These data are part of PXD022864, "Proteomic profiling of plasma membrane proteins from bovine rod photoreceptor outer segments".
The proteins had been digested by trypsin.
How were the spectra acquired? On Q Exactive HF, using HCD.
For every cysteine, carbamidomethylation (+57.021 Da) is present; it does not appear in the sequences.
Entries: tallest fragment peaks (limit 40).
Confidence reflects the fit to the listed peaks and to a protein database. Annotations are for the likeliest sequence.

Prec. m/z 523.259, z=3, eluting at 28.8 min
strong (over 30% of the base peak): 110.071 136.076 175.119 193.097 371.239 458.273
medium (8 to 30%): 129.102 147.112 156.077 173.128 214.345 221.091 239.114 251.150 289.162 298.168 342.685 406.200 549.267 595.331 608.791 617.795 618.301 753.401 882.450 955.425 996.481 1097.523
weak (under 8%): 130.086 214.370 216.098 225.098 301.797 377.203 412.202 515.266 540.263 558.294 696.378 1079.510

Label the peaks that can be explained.
ion	m/z
immonium H	110.07
y4	458.27
a2	193.10
y3	371.24
immonium Y	136.08
y1	175.12
int LH	251.15
y5	595.33
b2	221.09
int HT	239.11
y7	753.40
y11^2+i	618.30
y10	1097.52
y5^2	298.17
y9	996.48
y11-H2O^2	608.79
y11^2	617.80
y10^2	549.27
y8	882.45
b9-H2O	955.43
y5-H2O^2	289.16
y6	696.38
int TN	216.10
y11^3	412.20
int HS	225.10
y10-H2O	1079.51
y10-H2O^2	540.26
y7^2	377.20

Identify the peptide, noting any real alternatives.
GYLHTNEGTHSPVR, almost certain